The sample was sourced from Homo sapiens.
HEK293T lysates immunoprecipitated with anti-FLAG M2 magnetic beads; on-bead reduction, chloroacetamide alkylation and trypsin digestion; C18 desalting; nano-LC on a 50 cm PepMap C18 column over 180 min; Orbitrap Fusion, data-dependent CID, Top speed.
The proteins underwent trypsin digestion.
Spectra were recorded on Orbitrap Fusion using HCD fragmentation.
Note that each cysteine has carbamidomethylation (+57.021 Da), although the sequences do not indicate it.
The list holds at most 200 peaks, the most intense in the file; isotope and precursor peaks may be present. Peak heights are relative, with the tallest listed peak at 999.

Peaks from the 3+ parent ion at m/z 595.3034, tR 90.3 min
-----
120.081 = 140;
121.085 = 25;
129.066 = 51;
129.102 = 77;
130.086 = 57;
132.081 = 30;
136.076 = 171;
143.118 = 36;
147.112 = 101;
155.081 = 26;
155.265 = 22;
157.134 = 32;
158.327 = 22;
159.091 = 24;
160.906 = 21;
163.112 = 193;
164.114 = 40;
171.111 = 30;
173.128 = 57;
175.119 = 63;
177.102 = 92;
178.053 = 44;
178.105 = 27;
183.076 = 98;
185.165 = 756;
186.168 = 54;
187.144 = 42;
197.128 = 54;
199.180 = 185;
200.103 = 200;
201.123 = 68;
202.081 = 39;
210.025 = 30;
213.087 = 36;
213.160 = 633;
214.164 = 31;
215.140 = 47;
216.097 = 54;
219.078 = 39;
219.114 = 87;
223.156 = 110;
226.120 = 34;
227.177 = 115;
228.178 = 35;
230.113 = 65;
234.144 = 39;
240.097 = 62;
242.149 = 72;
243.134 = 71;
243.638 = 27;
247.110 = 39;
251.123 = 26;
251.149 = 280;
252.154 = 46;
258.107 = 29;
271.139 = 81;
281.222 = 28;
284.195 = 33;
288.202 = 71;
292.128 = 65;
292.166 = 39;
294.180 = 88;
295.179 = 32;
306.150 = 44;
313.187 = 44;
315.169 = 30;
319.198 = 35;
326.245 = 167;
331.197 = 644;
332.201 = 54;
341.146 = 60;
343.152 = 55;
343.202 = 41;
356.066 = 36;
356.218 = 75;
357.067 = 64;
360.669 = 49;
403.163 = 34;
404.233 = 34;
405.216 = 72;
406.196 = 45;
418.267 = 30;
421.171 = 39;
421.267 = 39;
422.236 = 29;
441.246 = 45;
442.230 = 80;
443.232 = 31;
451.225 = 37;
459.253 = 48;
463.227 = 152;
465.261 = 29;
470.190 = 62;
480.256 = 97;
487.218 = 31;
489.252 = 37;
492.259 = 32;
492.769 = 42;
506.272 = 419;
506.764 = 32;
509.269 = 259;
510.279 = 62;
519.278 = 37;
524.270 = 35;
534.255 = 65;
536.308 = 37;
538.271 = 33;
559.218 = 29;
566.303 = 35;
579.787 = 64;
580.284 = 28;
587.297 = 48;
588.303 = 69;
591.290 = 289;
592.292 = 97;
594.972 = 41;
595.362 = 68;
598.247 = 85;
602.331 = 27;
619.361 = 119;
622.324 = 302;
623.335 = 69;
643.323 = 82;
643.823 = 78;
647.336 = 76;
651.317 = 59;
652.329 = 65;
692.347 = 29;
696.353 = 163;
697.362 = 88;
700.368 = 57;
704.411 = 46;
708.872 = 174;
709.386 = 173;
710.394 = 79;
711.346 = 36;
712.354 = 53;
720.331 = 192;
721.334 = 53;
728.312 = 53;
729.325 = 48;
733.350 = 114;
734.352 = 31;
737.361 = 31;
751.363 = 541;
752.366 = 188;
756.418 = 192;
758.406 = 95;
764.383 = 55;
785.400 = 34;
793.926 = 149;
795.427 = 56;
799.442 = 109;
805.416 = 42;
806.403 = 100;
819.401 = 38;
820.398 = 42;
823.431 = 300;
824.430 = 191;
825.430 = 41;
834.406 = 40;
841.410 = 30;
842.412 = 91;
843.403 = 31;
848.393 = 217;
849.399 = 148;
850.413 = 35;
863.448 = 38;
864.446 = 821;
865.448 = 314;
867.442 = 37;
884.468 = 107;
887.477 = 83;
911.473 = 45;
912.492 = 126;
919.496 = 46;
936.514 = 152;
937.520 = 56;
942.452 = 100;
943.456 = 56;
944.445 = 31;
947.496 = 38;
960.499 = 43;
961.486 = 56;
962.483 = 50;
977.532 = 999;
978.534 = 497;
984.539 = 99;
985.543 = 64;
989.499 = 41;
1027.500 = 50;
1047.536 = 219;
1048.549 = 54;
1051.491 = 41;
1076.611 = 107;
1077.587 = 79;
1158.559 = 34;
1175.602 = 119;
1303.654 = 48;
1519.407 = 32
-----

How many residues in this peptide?
Residue count: 15.

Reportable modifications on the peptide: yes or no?
No.

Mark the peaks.
| m/z | ion |
|---|---|
| 147.112 | y1 |
| 294.180 | y2 |
| 422.236 | y3 |
| 509.269 | y4 |
| 709.386 | y6 |
| 823.431 | y7 |
| 936.514 | y8 |
| 251.149 | b2 |
| 463.227 | b4 |
| 591.290 | b5 |
| 720.331 | b6 |
| 360.669 | b6²⁺ |
| 848.393 | b7 |
| 961.486 | b8 |
| 819.401 | b14²⁺ |
| 129.102 | y1-H2O |
| 130.086 | y1-NH3 |
| 405.216 | y3-NH3 |
| 805.416 | y7-H2O |
| 806.403 | y7-NH3 |
| 919.496 | y8-NH3 |
| 1047.536 | y9-NH3 |
| 524.270 | y9-NH3²⁺ |
| 1175.602 | y10-H2O |
| 588.303 | y10-H2O²⁺ |
| 1303.654 | y11-H2O |
| 652.329 | y11-H2O²⁺ |
| 944.445 | b8-NH3 |
| 737.361 | b13-NH3²⁺ |
| 223.156 | a2 |
| 820.398 | a7 |
| 341.146 | internal PDQ |
| 470.190 | internal PDQE |
| 598.247 | internal PDQEQ |
| 120.081 | imm F |
| 121.085 | imm F+i |
| 252.154 | b2+i |
| 592.292 | b5+i |
| 710.394 | y6+i |
| 721.334 | b6+i |
| 824.430 | y7+i |
| 825.430 | y7+2i |
| 849.399 | b7+i |
| 937.520 | y8+i |
| 962.483 | b8+i |

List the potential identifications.
HLPDQEQLNSLSQFK, probability 99%
Likely co-fragmented peptide: IVILEYQPSK, 2+, precursor 595.34. Ions: b2 213.160, y2 234.144, b3 326.245, y3 331.197, y4 459.253, y6 751.363, y7 864.446, y8 977.532